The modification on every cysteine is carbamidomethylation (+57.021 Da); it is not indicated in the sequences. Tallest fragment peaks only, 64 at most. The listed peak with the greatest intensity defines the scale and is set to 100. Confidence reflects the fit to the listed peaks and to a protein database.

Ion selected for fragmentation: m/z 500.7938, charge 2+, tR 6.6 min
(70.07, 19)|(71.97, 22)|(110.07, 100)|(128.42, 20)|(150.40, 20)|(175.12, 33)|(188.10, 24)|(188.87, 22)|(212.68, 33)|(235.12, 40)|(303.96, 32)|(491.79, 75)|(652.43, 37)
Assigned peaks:
175.12  y1
652.43  y5
235.12  b2
491.79  prec-18^2
70.07  Imm-P
110.07  Imm-H
Top candidate: HPNLVHKR
ID confidence: high, 90%
PTMs: none
Calculated monoisotopic mass: 999.5726 Da
Intensity explained: 64%
Cleavages seen: 3 of 7
From protein: Glycogen debranching enzyme (Agl, F8VPN4)
Residues: 1352-1359
Precursor neutral mass: 999.573 Da
Stretches of unproven order: H1-P2, L4-K7

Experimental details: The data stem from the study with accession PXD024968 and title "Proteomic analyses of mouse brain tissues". The specimen is from Mus musculus. Digestion enzyme: trypsin. The mass spectrometer used was Q Exactive HF, with HCD as the fragmentation method.